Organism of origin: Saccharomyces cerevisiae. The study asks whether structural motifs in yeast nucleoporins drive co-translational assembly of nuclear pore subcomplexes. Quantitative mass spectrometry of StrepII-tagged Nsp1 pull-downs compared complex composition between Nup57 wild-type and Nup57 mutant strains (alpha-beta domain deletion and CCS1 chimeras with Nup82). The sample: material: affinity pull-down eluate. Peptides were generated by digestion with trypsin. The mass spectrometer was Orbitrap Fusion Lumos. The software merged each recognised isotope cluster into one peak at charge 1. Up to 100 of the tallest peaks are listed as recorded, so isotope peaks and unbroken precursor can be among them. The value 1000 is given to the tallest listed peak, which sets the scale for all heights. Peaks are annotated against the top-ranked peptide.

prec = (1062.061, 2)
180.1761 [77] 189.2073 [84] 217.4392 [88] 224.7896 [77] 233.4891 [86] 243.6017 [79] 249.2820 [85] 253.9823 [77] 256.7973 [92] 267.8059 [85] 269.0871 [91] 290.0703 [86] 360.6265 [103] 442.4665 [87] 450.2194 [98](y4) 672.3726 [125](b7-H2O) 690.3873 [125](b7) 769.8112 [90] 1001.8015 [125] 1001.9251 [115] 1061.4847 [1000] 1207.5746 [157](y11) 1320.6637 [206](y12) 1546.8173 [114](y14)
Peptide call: ALSYAALILADSEIEISSEK, 0.90
Modifications: none; Molecular formula: C94H155N21O34; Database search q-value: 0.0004; Organism: Saccharomyces cerevisiae; Precursor neutral mass: 2122.107 Da; Peptide ends: one end was not made by the enzyme